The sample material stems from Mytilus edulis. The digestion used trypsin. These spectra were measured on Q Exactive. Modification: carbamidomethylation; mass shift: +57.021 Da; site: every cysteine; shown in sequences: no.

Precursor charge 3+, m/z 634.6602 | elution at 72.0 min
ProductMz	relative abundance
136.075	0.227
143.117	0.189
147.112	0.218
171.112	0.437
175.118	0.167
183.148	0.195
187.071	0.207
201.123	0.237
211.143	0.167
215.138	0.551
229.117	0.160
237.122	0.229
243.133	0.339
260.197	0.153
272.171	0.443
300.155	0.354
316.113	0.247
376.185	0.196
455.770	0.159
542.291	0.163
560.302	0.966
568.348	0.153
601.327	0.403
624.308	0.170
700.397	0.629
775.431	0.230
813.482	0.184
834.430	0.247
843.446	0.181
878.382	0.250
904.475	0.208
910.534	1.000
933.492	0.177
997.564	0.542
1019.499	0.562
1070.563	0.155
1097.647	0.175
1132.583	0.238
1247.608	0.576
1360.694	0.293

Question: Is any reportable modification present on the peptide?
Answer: No.

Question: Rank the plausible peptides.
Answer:
1) IEGEIIDIDESKPQSTK - firm

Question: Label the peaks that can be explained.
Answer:
m/z 147.11: y1
m/z 215.14: a2
m/z 243.13: b2
m/z 300.16: b3
m/z 316.11: internal EGE
m/z 560.30: y5
m/z 624.31: y11^2+
m/z 775.43: y7
m/z 904.48: y8
m/z 1019.50: y9
m/z 1132.58: y10
m/z 1247.61: y11
m/z 1360.69: y12

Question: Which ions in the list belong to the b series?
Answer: b2 and b3.

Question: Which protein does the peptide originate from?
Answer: ubiquitinyl hydrolase 1 (MEDL_16829, A0A8S3R4V8), residues 1821 to 1837 (not unique: other genes encoding it, 1).

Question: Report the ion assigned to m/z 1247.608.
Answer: m/z 1247.608 corresponds to y11, i.e. the last 11 residues (DIDESKPQSTK), charge 1+.